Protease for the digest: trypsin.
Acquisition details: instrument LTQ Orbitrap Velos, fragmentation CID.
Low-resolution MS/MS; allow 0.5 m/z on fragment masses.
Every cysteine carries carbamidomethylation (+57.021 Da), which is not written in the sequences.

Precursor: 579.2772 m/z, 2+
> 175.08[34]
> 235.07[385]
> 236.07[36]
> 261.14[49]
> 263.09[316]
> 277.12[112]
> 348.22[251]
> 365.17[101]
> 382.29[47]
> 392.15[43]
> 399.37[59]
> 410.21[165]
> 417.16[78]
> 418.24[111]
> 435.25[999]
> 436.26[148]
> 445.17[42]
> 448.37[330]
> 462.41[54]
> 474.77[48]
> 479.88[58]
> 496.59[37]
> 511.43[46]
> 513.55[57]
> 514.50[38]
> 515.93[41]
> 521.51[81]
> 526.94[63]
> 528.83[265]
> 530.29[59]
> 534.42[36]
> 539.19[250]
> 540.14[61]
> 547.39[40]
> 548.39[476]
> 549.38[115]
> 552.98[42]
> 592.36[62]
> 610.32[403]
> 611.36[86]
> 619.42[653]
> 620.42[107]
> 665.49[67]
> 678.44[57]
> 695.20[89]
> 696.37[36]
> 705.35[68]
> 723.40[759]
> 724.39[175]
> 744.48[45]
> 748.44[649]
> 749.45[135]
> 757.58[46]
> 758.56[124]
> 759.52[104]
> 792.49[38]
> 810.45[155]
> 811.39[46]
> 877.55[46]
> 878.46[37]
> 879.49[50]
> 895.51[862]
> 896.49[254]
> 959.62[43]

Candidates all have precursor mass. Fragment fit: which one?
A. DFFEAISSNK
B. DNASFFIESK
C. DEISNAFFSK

A, i.e. DFFEAISSNK.

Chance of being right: 0.99
Ion assignments:
235.07	a2
261.14	y2
263.09	b2
348.22	y3
382.29	a3
392.15	b3-H2O
410.21	b3
418.24	y4-NH3
435.25	y4
436.26	y4 isotope
448.37	y8^2+
530.29	y5-H2O
539.19	b4
540.14	b4 isotope
548.39	y5
549.38	y5 isotope
592.36	b5-H2O
610.32	b5
611.36	b5 isotope
619.42	y6
620.42	y6 isotope
705.35	b6-H2O
723.40	b6
724.39	b6 isotope
748.44	y7
749.45	y7 isotope
792.49	b7-H2O
810.45	b7
811.39	b7 isotope
877.55	y8-H2O
879.49	b8-H2O
895.51	y8
896.49	y8 isotope